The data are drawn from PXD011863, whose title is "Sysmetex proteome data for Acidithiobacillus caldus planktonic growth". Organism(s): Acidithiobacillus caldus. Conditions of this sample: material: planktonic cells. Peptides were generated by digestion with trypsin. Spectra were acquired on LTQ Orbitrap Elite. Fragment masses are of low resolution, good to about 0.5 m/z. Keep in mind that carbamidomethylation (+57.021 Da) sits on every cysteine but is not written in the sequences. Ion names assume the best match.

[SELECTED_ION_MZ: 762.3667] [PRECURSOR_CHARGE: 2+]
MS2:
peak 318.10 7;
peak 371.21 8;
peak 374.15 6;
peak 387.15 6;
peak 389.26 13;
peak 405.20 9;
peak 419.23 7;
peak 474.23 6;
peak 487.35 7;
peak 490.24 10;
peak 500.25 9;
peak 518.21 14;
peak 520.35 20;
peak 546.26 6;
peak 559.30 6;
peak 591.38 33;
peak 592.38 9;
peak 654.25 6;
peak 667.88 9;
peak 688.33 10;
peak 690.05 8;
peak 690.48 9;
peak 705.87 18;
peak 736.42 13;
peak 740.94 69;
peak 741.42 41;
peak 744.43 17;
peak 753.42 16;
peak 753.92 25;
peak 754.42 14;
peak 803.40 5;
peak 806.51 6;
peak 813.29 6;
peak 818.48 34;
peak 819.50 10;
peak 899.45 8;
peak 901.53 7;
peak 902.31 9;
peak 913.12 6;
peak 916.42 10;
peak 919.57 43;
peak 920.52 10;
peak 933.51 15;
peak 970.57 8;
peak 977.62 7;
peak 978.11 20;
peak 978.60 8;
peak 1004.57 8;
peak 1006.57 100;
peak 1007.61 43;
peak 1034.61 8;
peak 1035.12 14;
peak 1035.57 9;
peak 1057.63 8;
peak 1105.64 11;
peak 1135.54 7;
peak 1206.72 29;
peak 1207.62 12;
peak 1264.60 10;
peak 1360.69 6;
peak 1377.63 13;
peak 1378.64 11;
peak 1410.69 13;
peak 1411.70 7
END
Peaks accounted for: 389.26 y3 +LEK; 818.48 y7; 933.51 y8 +D; 1034.61 y9 +T; 490.24 b5; 591.38 b6 +T; 1135.54 b11; 1377.63 b13 +LE; 371.21 y3-H2O; 916.42 y8-NH3; 688.33 b7-H2O; 1360.69 b13-NH3; 753.42 p-H2O++; 592.38 b6 M+1; 819.50 y7 M+1; 1378.64 b13 M+1
Putative IDs:
- TGPM(ox)STDTQSLLEK (strong)
Molecular formula: C62H106N16O26S
Theoretical neutral mass: 1522.7185 Da
Mass error: +0.2 ppm
Matched intensity: 22%
Cleavages seen: 5 of 13
Precursor neutral mass: 1522.719 Da
Order not shown by the fragments: T1-S5, T8-L11, L12-E13